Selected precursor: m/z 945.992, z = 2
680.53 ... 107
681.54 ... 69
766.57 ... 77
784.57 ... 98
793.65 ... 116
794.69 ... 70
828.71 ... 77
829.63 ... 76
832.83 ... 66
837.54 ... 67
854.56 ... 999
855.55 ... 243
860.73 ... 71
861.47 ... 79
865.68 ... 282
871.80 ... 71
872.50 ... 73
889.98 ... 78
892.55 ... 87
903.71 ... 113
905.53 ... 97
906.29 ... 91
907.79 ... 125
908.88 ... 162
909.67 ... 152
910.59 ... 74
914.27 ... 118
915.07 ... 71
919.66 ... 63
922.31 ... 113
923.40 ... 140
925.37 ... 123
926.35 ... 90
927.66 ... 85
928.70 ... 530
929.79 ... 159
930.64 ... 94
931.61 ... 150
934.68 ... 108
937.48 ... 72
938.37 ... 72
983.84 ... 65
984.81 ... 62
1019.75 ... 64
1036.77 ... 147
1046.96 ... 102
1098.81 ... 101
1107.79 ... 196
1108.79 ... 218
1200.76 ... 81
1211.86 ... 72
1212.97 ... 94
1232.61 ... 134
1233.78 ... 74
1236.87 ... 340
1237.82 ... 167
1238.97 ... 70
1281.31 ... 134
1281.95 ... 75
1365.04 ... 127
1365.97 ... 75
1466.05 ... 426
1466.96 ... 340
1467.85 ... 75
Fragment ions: y6 680.53; y7 +I 793.65; y8 +D 908.88; y9 +Q 1036.77; y10 +A 1107.79; y11 +E 1236.87; y12 +Q 1365.04; y13 +T 1466.05; b8 784.57; b10 +AQ 983.84; b11 +D 1098.81; b12 +I 1211.86; y9-NH3 1019.75; b8-H2O 766.57; b9-H2O 837.54; y7 13C 794.69; y11 13C 1237.82; y12 13C 1365.97; y13 13C 1466.96
Interpretation: IGVGVTQEAQDIFDALSK
Confidence: almost certain, 99%
Calculated monoisotopic mass: 1889.9735 Da | Intensity explained: 32% | Backbone bonds with an ion: 8 of 17 | Precursor neutral mass: 1889.969 Da

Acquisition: Species sampled: Selaginella moellendorffii. Enzyme: trypsin. Spectra from Orbitrap Fusion Lumos. Fragments were measured at unit resolution, so match them within 0.5 m/z.